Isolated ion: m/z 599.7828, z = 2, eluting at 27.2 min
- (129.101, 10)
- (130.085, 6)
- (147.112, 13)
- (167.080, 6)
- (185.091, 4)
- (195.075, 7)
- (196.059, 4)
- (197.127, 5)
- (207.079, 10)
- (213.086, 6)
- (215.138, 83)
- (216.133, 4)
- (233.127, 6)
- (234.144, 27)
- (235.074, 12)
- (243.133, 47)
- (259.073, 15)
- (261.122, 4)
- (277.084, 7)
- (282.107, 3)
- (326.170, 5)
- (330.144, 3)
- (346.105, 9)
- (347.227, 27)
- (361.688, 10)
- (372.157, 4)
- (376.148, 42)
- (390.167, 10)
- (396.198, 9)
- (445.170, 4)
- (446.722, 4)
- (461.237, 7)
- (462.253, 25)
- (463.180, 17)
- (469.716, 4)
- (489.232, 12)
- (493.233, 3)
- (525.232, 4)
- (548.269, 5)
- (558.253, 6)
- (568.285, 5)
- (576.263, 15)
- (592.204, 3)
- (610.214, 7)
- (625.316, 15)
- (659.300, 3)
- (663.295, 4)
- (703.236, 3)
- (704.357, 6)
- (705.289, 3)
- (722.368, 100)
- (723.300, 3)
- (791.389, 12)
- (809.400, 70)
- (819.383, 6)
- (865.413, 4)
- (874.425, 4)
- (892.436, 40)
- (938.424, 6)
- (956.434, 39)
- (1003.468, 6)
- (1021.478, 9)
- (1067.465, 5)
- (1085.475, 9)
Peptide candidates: {"LEM(+15.99)SPYDLSK": "almost certain, 99%"}
Modifications: oxidation on M3
Chemical formula: C52H83N11O19S
Monoisotopic mass: 1197.5587 Da
Bonds covered: 9 of 9
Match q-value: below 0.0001
Protein: Translation initiation factor IF-1 (infA, A5FN00)
Residues: 55-64
Protein's organism: Flavobacterium johnsoniae
Observed mass: 1197.551 Da
Residues the ladder does not order: none
Matched peaks:
| m/z | ion |
|---|---|
| 722.37 | y6+ |
| 215.14 | a2+ |
| 809.40 | y7+ |
| 243.13 | b2+ |
| 376.15 | internal-PYD |
| 892.44 | y8-CH4SO+ |
| 956.43 | y8+ |
| 234.14 | y2+ |
| 347.23 | y3+ |
| 462.25 | y4+ |
| 463.18 | internal-SPYD |
| 625.32 | y5+ |
| 576.26 | internal-PYDLS |
| 259.07 | internal-EM(+15.99)-H2O |
| 147.11 | y1+ |
| 791.39 | y7-H2O+ |
| 235.07 | internal-M(+15.99)S |
| 489.23 | internal-PYDL |
| 207.08 | internal-M(+15.99)S-CO |
| 361.69 | y6++ |
| 129.10 | y1-H2O+ |
| 390.17 | b3+ |
| 1085.48 | y9+ |
| 1021.48 | y9-CH4SO+ |
| 396.20 | y7-H2O++ |
| 277.08 | internal-EM(+15.99) |
| 704.36 | y6-H2O+ |
| 130.09 | y1-NH3+ |
| 938.42 | y8-H2O+ |
| 167.08 | internal-SP-H2O |
| 233.13 | internal-PY-CO |
| 326.17 | b3-CH4SO+ |
| 1067.47 | y9-H2O+ |
| 469.72 | y8-H2O++ |
| 216.13 | y2-H2O+ |
| 261.12 | internal-PY |
| 185.09 | internal-SP |
| 372.16 | b3-H2O+ |

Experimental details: Source organism: Flavobacterium johnsoniae UW101. The study characterises the O-glycoproteome of the gliding Bacteroidota bacterium Flavobacterium johnsoniae, identifying glycosylation sites and the major glycan structure. Cells were fractionated into membrane (cell envelope), soluble and culture fluid fractions. Each fraction was separated by SDS-PAGE into 12 bands and analysed. Recorded for this sample: strain: UW101; material: soluble fraction; extract: SDS-PAGE gel bands, trypsin digest. Protein digestion was performed with trypsin. Tandem mass spectra were obtained on Orbitrap Fusion Lumos.